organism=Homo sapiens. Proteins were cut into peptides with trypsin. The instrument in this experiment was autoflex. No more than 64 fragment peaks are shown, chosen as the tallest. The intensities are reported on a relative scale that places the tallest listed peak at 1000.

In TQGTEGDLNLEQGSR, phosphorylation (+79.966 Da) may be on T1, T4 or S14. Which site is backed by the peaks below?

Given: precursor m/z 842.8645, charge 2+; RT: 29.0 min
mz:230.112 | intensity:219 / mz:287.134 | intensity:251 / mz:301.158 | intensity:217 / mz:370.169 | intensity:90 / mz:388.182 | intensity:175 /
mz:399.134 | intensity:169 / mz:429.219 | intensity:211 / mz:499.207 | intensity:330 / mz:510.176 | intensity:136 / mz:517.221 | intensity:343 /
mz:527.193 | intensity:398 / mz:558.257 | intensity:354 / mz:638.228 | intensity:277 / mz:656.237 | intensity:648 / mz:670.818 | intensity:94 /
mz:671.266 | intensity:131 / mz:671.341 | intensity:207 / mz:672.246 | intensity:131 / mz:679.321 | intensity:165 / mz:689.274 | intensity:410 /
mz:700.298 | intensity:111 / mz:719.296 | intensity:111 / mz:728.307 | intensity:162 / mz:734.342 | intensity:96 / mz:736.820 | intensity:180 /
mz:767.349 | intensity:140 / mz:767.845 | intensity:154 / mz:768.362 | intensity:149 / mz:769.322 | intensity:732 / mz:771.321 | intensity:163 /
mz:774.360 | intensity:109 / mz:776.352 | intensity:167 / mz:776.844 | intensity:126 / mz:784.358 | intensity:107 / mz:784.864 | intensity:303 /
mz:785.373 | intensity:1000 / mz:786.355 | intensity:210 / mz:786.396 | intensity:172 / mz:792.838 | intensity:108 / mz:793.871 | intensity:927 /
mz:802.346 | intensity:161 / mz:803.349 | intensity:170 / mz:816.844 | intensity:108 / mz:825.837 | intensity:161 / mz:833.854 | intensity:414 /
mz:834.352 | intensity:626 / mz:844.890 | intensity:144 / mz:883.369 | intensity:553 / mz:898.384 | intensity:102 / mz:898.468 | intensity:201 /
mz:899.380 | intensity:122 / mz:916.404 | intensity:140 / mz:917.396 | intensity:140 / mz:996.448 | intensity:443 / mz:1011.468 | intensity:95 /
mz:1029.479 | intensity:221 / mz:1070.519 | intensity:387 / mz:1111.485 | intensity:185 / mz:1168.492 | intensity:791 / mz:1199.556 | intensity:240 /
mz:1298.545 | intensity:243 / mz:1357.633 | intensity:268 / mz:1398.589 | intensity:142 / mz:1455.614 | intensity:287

S14 carries the modification: TQGTEGDLNLEQGS(+79.97)R. The evidence from y5 at 656.237, y6 at 769.322 and y10 at 1168.492 fits S14 and not T4. Agreement with y5 at 656.237, y6 at 769.322 and y10 at 1168.492 is found for S14 but not for T1.

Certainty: very high
Annotated peaks:
230.112 b2
287.134 b3
301.158 y3-H3PO4
370.169 b4-H2O
388.182 b4
399.134 y3
429.219 y4-H3PO4
499.207 b5-H2O
510.176 y4-NH3
517.221 b5
527.193 y4
558.257 y5-H3PO4
638.228 y5-H2O
656.237 y5
671.266 b7-H2O
671.341 y6-H3PO4
672.246 b7-NH3
679.321 y13-H3PO4^2+
689.274 b7
719.296 y13-H2O^2+
728.307 y13^2+
769.322 y6
774.360 a8
784.358 b8-H2O
793.871 parent-H3PO4^2+
802.346 b8
833.854 parent-H2O^2+
834.352 parent-NH3^2+
883.369 y7
898.384 b9-H2O
898.468 y8-H3PO4
899.380 b9-NH3
916.404 b9
996.448 y8
1011.468 b10-H2O
1029.479 b10
1070.519 y10-H3PO4
1111.485 y9
1168.492 y10
1199.556 y11-H3PO4
1357.633 y13-H3PO4
1398.589 y12
1455.614 y13